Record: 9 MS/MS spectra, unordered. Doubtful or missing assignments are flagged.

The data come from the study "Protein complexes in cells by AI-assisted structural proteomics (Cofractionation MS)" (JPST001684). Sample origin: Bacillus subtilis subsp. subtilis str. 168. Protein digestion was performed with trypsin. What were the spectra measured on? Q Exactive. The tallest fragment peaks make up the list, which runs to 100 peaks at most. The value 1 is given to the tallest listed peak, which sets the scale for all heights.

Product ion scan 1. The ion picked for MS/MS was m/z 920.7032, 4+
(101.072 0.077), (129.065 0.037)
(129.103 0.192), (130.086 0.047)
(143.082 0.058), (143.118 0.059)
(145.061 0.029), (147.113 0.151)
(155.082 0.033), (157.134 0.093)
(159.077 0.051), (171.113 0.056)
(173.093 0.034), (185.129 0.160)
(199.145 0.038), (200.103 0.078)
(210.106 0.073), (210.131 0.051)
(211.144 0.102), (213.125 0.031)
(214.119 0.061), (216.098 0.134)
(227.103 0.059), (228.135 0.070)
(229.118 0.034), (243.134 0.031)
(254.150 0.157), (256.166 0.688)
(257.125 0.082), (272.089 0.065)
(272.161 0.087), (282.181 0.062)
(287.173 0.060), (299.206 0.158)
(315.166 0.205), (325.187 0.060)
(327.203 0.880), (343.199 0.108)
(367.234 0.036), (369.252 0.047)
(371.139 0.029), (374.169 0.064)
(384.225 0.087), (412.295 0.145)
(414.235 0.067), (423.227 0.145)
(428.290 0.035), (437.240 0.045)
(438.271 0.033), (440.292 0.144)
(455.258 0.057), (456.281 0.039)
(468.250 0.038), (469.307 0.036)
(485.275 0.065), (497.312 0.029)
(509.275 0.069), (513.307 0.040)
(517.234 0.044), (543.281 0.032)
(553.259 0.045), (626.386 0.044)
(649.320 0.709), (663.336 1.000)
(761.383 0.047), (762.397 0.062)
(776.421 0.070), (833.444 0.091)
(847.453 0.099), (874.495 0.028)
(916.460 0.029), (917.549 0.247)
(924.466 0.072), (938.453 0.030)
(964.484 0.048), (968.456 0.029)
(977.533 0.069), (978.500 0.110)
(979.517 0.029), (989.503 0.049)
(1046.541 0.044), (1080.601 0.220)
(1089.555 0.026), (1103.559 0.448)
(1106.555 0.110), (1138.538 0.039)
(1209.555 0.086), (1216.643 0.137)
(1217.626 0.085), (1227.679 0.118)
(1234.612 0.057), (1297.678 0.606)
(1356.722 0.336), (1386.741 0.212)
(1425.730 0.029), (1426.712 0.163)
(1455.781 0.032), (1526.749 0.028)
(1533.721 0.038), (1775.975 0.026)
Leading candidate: AALAIGADGVMAEVHPDPSVALSDSAQQMAIPEFE[Methyl]K (speculative)
Ions assigned: 101.07 imm Q; 129.10 y1-H2O; 130.09 y1-NH3; 143.08 b2; 147.11 y1; 256.17 b3; 272.16 y2-H2O; 282.18 AIP internal; 299.21 a4; 327.20 b4; 369.25 ALAI internal; 374.17 PEF internal; 412.30 a5; 437.24 y3; 440.29 b5; 497.31 b6; 517.23 PEFE[Methyl] internal; 663.34 y5; 776.42 y6; 847.45 y7; 978.50 y8; 1106.56 y9; 1234.61 y10

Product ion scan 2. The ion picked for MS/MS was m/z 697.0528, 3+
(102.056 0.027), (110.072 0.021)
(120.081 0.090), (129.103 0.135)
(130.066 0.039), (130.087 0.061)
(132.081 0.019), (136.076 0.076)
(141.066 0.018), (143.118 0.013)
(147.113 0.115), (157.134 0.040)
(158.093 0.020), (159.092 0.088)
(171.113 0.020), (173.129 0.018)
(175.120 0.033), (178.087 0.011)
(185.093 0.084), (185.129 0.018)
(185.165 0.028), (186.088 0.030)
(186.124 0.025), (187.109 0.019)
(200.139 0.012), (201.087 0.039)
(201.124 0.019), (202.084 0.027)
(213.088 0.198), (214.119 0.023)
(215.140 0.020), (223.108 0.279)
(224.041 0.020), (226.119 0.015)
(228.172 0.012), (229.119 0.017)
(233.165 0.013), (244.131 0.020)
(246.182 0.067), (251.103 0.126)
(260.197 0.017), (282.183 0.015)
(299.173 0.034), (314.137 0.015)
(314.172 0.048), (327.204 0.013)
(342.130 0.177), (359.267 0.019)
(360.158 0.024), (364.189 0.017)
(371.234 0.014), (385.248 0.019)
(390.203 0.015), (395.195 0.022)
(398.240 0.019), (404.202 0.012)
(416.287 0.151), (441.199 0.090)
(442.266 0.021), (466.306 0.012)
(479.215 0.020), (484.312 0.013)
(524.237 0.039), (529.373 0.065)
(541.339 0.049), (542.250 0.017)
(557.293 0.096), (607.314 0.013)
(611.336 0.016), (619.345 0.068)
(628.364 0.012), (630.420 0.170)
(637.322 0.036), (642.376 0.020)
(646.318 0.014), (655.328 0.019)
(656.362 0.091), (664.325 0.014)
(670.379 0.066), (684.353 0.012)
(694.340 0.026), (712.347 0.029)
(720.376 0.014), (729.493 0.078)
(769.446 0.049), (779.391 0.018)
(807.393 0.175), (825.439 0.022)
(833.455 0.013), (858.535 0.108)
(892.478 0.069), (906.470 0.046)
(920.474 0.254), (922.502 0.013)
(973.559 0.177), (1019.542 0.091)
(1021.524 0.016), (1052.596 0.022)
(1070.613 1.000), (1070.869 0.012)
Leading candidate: SYIDKGE[Methyl]LVPDEVTIGIVK (good)
Cleavages seen: 17 of 18; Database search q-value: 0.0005; Protein's organism: Bacillus subtilis
Ions assigned: 102.06 imm E; 129.10 y1-H2O; 130.09 y1-NH3; 136.08 imm Y; 143.12 IG-CO internal; 147.11 y1; 171.11 IG internal; 173.13 VT-CO internal; 185.09 PD-CO internal; 186.12 KG internal; 201.09 GE[Methyl] internal; 201.12 VT internal; 213.09 PD internal; 215.14 TI internal; 223.11 a2; 228.17 y2-H2O; 229.12 ID internal; 244.13 DK internal; 246.18 y2; 251.10 b2; 314.17 GE[Methyl]L internal; 342.13 PDE internal; 359.27 y3; 364.19 b3; 385.25 TIGI internal; 395.20 b7-H2O²⁺; 404.20 b7²⁺; 416.29 y4; 441.20 VPDE internal; 442.27 KGE[Methyl]L internal; 479.22 b4; 529.37 y5; 542.25 PDEVT internal; 607.31 b5; 630.42 y6; 646.32 b6-H2O; 655.33 PDEVTI internal; 664.33 b6; 729.49 y7; 779.39 a7; 807.39 b7; 858.54 y8; 892.48 a8; 920.47 b8; 922.50 b17²⁺; 973.56 y9; 1019.54 b9; 1052.60 y10-H2O; 1070.61 y10

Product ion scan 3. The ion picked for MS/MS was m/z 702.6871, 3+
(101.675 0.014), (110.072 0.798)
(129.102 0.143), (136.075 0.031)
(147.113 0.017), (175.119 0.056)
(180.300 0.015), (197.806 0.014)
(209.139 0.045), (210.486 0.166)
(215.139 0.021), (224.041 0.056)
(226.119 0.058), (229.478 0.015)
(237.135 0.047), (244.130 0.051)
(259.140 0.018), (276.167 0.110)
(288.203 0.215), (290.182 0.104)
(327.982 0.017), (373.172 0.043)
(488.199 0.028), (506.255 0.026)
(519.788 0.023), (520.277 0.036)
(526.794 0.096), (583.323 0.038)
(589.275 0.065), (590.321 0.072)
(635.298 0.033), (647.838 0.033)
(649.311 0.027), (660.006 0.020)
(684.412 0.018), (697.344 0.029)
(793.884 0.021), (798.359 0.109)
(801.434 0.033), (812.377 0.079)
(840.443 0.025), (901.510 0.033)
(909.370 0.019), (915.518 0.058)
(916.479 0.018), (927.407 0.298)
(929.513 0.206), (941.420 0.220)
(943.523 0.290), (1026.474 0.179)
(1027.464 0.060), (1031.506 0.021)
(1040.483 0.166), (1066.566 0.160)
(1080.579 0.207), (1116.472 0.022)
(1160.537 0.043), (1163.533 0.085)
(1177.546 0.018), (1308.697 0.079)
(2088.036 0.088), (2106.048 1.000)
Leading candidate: ERGITISTAHVEYETE[Methyl]TR (speculative); alternatively ERGITISTAHVEYE[Methyl]TETR (speculative); alternatively ERGITISTAHVE[Methyl]YETETR (speculative)
Localization is not certain.
Ions assigned for the leading candidate: 110.07 imm H; 136.08 imm Y; 175.12 y1; 259.14 y2-NH3; 276.17 y2; 520.28 y4; 583.32 b11²⁺; 589.28 y9²⁺; 647.84 b12²⁺; 649.31 y5; 793.88 b14²⁺; 812.38 y6; 840.44 b8-H2O; 901.51 a9; 929.51 b9; 941.42 y7; 1040.48 y8; 1066.57 b10; 1160.54 y9-NH3; 1177.55 y9; 2106.05 prec

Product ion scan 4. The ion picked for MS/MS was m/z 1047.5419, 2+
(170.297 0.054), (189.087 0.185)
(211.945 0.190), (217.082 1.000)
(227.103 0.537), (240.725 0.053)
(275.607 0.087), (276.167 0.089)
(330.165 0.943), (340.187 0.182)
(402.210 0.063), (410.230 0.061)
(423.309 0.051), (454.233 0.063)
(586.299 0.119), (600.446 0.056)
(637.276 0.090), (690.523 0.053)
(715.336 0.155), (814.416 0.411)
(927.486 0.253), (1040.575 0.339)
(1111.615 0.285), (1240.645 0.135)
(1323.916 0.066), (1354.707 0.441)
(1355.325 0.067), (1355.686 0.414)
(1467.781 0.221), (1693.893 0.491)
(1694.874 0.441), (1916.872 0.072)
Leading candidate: SELAPEINEALIVEFYSR[Methyl] (good)
Cleavages seen: 13 of 17; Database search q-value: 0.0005; Protein's organism: Bacillus subtilis
Ions assigned: 189.09 a2; 217.08 b2; 227.10 PE internal; 276.17 y2; 330.17 b3; 340.19 PEI internal; 454.23 PEIN internal; 586.30 y4; 715.34 y5; 814.42 y6; 927.49 y7; 1040.58 y8; 1111.62 y9; 1240.65 y10; 1354.71 y11; 1467.78 y12; 1693.89 y14

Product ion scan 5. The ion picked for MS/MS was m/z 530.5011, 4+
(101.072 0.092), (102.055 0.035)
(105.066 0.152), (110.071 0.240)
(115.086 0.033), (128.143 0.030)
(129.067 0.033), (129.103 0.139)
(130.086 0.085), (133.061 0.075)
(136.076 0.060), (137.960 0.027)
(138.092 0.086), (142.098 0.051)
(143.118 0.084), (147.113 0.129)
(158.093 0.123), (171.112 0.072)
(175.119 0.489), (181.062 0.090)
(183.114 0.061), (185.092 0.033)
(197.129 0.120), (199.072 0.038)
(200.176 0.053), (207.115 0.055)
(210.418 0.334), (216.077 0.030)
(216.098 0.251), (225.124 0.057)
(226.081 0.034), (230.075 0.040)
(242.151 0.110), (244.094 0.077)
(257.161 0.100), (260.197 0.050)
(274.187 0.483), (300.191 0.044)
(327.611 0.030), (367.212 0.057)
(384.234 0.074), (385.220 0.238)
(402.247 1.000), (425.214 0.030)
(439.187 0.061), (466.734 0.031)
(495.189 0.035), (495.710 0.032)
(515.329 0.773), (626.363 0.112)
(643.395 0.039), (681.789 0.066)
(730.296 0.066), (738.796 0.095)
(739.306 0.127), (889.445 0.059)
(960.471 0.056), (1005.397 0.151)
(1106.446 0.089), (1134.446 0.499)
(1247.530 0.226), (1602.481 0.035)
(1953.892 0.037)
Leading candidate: SQE[Methyl]EHNHEELNDQLQVR (speculative); alternatively SQEE[Methyl]HNHEELNDQLQVR (speculative); alternatively SQEEHNHE[Methyl]ELNDQLQVR (speculative); alternatively SQEEHNHEE[Methyl]LNDQLQVR (speculative)
Localization is not certain.
Protein's organism: Bacillus subtilis
Ions assigned for the leading candidate: 101.07 imm Q; 102.06 imm E; 110.07 imm H; 158.09 y1-NH3; 175.12 y1; 199.07 b2-NH3; 216.10 b2; 242.15 QL internal; 244.09 DQ internal; 257.16 y2-NH3; 274.19 y2; 384.23 y3-H2O; 385.22 y3-NH3; 402.25 y3; 515.33 y4; 626.36 y5-NH3; 643.40 y5; 730.30 b12-NH3²⁺; 739.31 b6; 1005.40 b8; 1106.45 a9; 1134.45 b9; 1247.53 b10

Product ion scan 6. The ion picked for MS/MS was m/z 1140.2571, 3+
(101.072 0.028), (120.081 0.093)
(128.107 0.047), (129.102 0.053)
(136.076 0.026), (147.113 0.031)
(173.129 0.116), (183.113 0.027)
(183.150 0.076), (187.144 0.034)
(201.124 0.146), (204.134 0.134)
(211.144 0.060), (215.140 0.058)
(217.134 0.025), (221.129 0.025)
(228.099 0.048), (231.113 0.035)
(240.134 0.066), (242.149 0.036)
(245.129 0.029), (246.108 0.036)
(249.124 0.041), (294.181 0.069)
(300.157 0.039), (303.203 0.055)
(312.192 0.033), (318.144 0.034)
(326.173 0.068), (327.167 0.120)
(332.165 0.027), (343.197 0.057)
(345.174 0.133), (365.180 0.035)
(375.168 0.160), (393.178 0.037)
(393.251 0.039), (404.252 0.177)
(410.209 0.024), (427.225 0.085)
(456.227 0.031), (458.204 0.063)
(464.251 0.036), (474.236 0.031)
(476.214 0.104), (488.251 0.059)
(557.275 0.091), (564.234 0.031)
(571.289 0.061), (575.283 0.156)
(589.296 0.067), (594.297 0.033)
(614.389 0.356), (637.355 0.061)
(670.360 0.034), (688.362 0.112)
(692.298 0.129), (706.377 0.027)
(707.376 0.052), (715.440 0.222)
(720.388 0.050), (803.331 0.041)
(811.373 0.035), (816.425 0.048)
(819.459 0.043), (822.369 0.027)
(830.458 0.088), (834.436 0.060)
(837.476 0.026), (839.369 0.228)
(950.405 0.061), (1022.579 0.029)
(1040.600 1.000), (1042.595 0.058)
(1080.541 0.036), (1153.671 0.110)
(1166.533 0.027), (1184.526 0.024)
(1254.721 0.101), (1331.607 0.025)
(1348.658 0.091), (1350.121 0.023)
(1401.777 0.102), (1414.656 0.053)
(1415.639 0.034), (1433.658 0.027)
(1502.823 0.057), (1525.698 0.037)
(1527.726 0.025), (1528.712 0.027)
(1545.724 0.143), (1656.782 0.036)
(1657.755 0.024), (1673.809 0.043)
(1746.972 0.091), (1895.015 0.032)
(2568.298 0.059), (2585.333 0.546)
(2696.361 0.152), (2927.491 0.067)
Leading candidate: VTGSFTIQPGE[Methyl]EHQFPFTFTLPLDTPITVGK (tentative); alternatively VTGSFTIQPGEE[Methyl]HQFPFTFTLPLDTPITVGK (tentative)
Localization is not certain.
Protein's organism: Bacillus subtilis
Ions assigned for the leading candidate: 101.07 imm Q; 120.08 imm F; 129.10 y1-H2O; 147.11 y1; 173.13 a2; 183.11 b2-H2O; 183.15 LP-CO internal; 187.14 TI-CO internal; 201.12 b2; 204.13 y2; 211.14 LP internal; 215.14 TI internal; 217.13 FP-CO internal; 221.13 FT-CO internal; 228.10 TGS-H2O internal; 231.11 FT-H2O internal; 240.13 b3-H2O; 242.15 IQ internal; 245.13 FP internal; 246.11 TGS internal; 249.12 FT internal; 294.18 TLP-H2O internal; 303.20 y3; 312.19 TLP internal; 326.17 PLD internal; 327.17 b4-H2O; 343.20 TIQ internal; 345.17 b4; 393.18 TGSF internal; 404.25 y4; 474.24 b5-H2O; 575.28 b6-H2O; 614.39 y6; 637.36 PLDTPI internal; 688.36 b7-H2O; 692.30 PGE[Methyl]EHQ internal; 706.38 b7; 707.38 PFTFTL internal; 715.44 y7; 816.43 b8-H2O; 830.46 y8; 834.44 b8; 1022.58 y10-H2O; 1040.60 y10; 1153.67 y11; 1254.72 y12; 1348.66 y24-NH3²⁺; 1401.78 y13; 1502.82 y14; 1525.70 b14; 1746.97 y16; 2568.30 y23-NH3; 2585.33 y23; 2696.36 y24-NH3; 2927.49 y26

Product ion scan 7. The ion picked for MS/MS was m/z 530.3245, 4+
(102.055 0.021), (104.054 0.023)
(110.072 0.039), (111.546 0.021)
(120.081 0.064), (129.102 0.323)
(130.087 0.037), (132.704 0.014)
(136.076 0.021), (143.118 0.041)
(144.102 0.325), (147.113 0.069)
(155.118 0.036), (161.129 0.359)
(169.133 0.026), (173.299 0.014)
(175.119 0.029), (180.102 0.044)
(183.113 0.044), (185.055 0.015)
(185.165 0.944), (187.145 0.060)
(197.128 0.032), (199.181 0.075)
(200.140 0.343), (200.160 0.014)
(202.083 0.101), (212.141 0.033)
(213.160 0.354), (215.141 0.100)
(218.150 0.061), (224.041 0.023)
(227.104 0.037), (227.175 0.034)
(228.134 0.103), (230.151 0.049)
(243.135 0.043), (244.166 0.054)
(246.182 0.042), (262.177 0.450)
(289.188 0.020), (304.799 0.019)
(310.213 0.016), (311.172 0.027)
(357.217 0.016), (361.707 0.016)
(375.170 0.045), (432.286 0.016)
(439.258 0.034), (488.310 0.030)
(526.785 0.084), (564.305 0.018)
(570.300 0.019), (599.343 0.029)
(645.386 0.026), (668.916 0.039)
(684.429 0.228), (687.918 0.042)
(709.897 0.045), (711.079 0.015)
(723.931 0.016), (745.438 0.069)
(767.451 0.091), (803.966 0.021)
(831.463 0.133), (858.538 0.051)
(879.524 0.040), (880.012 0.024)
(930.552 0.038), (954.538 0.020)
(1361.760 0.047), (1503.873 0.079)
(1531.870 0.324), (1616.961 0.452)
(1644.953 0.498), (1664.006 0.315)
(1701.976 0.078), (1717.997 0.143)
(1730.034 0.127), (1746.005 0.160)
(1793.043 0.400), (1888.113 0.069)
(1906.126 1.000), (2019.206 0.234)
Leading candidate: no confident match

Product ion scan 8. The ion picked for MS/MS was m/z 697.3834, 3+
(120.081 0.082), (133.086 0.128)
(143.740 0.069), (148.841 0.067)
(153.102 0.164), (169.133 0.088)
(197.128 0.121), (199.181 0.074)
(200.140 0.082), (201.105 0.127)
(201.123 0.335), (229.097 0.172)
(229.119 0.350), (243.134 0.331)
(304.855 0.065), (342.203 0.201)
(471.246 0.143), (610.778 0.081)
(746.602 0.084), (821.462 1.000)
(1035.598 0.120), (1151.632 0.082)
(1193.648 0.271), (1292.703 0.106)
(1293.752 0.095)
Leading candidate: N[Deamidated]LIEVPMVGTTIPHEIIGR (good)
Cleavages seen: 5 of 18; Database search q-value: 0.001; Protein's organism: Bacillus subtilis
Ions assigned: 169.13 VP-CO internal; 197.13 VP internal; 201.12 a2; 229.12 b2; 243.13 IE internal; 342.20 b3; 471.25 b4; 821.46 y7; 1035.60 y9

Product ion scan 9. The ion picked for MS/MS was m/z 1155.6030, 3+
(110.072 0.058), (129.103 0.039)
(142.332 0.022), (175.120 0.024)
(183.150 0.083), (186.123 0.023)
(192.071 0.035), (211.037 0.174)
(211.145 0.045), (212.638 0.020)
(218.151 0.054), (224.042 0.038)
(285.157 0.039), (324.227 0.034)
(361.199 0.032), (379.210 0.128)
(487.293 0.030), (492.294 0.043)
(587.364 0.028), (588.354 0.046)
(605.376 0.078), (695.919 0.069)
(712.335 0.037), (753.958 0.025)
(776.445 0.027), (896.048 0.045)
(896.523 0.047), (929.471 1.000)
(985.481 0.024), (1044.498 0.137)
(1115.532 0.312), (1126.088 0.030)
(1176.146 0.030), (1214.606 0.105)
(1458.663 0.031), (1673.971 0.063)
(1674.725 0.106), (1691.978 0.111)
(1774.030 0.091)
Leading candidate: QLHLLTSKPILYVANVSEDEVADPSGNE[Methyl]NVAK (speculative)
Ions assigned: 110.07 imm H; 129.10 y1-H2O; 183.15 PI-CO internal; 211.15 PI internal; 218.15 y2; 285.16 VAN internal; 324.23 PIL internal; 361.20 b3-H2O; 379.21 b3; 487.29 PILY internal; 492.29 b4; 587.36 b5-H2O; 588.35 b5-NH3; 605.38 b5; 695.92 b12-NH3²⁺; 753.96 b13²⁺; 776.45 b7-NH3; 896.05 b16²⁺; 929.47 y9; 1044.50 y10; 1115.53 y11; 1126.09 b20²⁺; 1214.61 y12; 1458.66 y14; 1673.97 b15-H2O; 1674.73 y16; 1691.98 b15; 1774.03 b16-NH3